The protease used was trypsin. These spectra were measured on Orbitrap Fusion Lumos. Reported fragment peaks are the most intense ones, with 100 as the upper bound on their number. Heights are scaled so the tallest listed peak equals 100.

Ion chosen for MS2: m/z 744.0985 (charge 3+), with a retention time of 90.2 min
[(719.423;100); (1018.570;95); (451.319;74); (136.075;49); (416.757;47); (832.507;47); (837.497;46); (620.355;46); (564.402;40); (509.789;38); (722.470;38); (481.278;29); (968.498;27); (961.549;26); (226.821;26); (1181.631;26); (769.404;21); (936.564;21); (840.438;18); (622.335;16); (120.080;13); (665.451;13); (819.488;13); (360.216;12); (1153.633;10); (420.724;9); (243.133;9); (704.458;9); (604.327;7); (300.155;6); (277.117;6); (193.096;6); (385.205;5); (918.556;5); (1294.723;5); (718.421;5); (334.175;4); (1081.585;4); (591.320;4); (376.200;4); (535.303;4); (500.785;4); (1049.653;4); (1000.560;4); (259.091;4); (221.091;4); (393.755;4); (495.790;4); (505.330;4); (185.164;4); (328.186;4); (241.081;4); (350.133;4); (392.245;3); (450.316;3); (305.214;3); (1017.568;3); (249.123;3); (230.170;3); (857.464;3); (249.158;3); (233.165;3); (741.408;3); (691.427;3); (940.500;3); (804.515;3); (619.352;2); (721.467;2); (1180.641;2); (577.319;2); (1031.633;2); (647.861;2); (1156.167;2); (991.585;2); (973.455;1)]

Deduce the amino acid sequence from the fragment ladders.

Precursor (3+) at m/z 744.0985: neutral mass 2229.274 Da.

y ions read from the C-terminal end; the starting point is water plus a proton (19.018):
y1 451.319: +432.301 = K(+304.21)
y2 564.402: +113.083 = L/I
y3 665.451: +101.049 = T
y4 722.470: +57.019 = G
y5 837.497: +115.027 = D
y6 936.564: +99.067 = V
y7 1049.653: +113.089 = L/I
Subtracting the last y ion from MH+: 1180.63 = a gap, not read here

b ions read from the N-terminal end; the starting point is a proton (1.007):
b1 392.245: +391.238 = S with the terminal +304.21
b2 505.330: +113.085 = L/I
b3 620.355: +115.025 = D
b4 719.423: +99.068 = V
b5 832.507: +113.084 = L/I
b6 961.549: +129.042 = E
b7 1018.570: +57.021 = G
b8 1181.631: +163.061 = Y
b9 1294.723: +113.092 = L/I

The matched sequence, [+304.2071]-SLDVLEGYLVDGTLK[+304.2071], has a theoretical mass of 2229.275 Da. Note that the steps do not separate L from I.

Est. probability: 99%
Peaks accounted for: 136.075 -> Y immonium, 193.096 -> internal GY-CO, 221.091 -> internal GY, 243.133 -> internal LE, 300.155 -> internal LEG, 305.214 -> tag ion, 328.186 -> internal LDV, 334.175 -> internal GYL, 350.133 -> internal EGY, 385.205 -> internal LVDG, 392.245 -> b1, 451.319 -> y1, 505.330 -> b2, 564.402 -> y2, 620.355 -> b3, 665.451 -> y3, 691.427 -> a4, 704.458 -> y4-H2O, 719.423 -> b4, 722.470 -> y4, 804.515 -> a5, 819.488 -> y5-H2O, 832.507 -> b5, 837.497 -> y5, 918.556 -> y6-H2O, 936.564 -> y6, 961.549 -> b6, 1000.560 -> b7-H2O, 1018.570 -> b7, 1031.633 -> y7-H2O, 1049.653 -> y7, 1153.633 -> a8, 1181.631 -> b8, 1294.723 -> b9